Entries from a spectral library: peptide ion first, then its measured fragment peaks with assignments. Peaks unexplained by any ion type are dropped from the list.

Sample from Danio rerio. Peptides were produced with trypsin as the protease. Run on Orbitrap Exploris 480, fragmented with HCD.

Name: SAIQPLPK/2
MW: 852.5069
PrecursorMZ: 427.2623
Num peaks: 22
129.102 206 y1-H2O
130.086 52 y1-NH3
131.082 787 a2
147.113 142 y1
159.077 357 b2
183.149 59 internal PL-CO
211.144 48 internal PL
226.156 143 y2-H2O
227.140 33 y2-NH3
242.150 330 internal IQ
244.166 999 y2
272.160 97 b3
313.188 29 internal AIQ
339.202 122 internal IQP
348.226 25 y6 2+
357.253 73 y3
452.285 47 internal IQPL
454.303 683 y4
565.337 491 y5-NH3
582.365 130 y5
695.446 360 y6
766.480 38 y7
Certainty: firm

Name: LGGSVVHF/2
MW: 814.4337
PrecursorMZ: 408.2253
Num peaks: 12
110.071 445 imm(H)
120.081 800 imm(F)
143.118 217 a2
166.087 999 y1
171.113 190 b2
285.136 76 y2-H2O
301.153 71 internal GGSV
303.146 513 y2
402.214 123 y3
645.339 126 y6
684.345 53 y7-H2O
702.357 474 y7
Certainty: firm

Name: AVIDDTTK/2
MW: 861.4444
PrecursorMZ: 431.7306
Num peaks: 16
129.102 456 y1-H2O
130.087 170 y1-NH3
143.118 999 a2
147.113 453 y1
171.113 270 b2
248.161 130 y2
256.203 51 a3
344.146 28 internal IDD
349.207 89 y3
396.206 166 y7 2+
464.234 222 y4
561.245 39 y5-H2O
579.260 418 y5
674.347 53 y6-H2O
692.346 738 y6
791.418 46 y7
Certainty: firm

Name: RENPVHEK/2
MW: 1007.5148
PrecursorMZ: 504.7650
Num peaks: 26
110.071 999 imm(H)
129.102 683 y1-H2O
130.087 189 y1-NH3
147.113 341 y1
258.145 452 y2-H2O
276.156 336 y2
286.150 49 b2
367.192 441 b6 2+
400.197 157 b3
413.215 299 y3
417.715 83 y7-H2O 2+
431.713 363 b7 2+
495.762 193 precursor-H2O 2+
496.255 221 precursor-NH3 2+
497.240 38 b4
568.321 417 a5
579.290 62 b5-NH3
591.326 54 y5-H2O
596.316 787 b5
609.334 82 y5
705.384 168 a6
716.348 74 b6-NH3
733.375 505 b6
834.424 69 a7
835.407 83 y7-NH3
862.421 145 b7
Certainty: firm